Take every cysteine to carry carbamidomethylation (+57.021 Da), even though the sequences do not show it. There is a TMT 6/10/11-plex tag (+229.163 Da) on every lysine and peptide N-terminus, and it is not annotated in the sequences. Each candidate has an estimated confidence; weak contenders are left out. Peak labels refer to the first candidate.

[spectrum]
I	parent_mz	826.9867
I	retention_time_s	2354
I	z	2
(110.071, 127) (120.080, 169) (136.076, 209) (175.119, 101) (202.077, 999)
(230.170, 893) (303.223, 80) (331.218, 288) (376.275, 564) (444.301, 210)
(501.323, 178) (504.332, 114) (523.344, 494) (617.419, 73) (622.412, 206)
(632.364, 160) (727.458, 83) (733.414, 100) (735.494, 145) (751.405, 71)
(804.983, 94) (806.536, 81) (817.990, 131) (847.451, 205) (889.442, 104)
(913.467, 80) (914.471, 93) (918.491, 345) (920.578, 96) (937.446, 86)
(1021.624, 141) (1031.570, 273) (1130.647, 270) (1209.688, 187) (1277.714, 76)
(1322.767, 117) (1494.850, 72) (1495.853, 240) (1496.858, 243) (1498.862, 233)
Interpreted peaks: 376.275 -> y1, 523.344 -> y2, 622.412 -> y3, 735.494 -> y4, 806.536 -> y5, 920.578 -> y6, 1021.624 -> y7, 1209.688 -> y9, 1322.767 -> y10, 331.218 -> b1, 444.301 -> b2, 501.323 -> b3, 632.364 -> b4, 733.414 -> b5, 847.451 -> b6, 918.491 -> b7, 1031.570 -> b8, 1130.647 -> b9, 1277.714 -> b10, 303.223 -> a1, 817.990 -> precursor-18^2, 120.080 -> immonium F, 230.170 -> whole tag
Leading candidate: TLGMTNALVFK
Reliability: highly likely
Next best: n/a
Error: -9.0 ppm
Share of listed intensity explained: 64%
Cleavages seen: 10 of 10
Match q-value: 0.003
Measured neutral mass: 1651.959 Da

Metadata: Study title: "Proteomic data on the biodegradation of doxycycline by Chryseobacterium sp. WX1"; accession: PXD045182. Taxonomy: Chryseobacterium sp. P567. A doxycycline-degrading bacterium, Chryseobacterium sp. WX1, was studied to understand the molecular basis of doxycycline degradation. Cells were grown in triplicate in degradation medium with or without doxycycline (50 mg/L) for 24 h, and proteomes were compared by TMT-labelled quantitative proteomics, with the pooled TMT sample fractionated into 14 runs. Recorded for this sample: strain: WX1; material: cells; time: 24 h; medium: doxycycline degradation medium. Proteins were digested with trypsin. Mass spectrometer: Orbitrap Exploris 480. Fragmentation method: HCD.